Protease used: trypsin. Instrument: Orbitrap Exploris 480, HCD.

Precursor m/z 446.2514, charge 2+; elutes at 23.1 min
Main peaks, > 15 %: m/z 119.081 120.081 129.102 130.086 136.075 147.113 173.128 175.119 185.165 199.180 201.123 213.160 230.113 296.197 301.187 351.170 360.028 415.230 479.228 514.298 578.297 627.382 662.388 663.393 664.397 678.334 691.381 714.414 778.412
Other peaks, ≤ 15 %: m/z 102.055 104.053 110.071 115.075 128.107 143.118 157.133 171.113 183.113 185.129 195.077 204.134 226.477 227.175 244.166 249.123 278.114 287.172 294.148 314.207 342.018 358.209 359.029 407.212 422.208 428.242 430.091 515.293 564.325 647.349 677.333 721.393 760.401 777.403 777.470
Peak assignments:
147.113 y1
294.148 y2
351.170 y3
422.208 y4
479.228 y5
578.297 y6
691.381 y7
778.412 y8
201.123 b2
314.207 b3
129.102 y1-18
130.086 y1-17
287.172 y3-64
358.209 y4-64
415.230 y5-64
514.298 y6-64
627.382 y7-64
714.414 y8-64
760.401 y8-18
183.113 b2-18
296.197 b3-18
173.128 a2
185.165 LV-28 internal
213.160 LV internal
104.053 imm. M
Interpretation: ISLVGAGM[Oxidation]K (very strong, 99%)
Chemical formula: C38H70N10O12S
Error: -1.4 ppm
Neutral mass: 890.488 Da
Order not fixed by the main ion series: none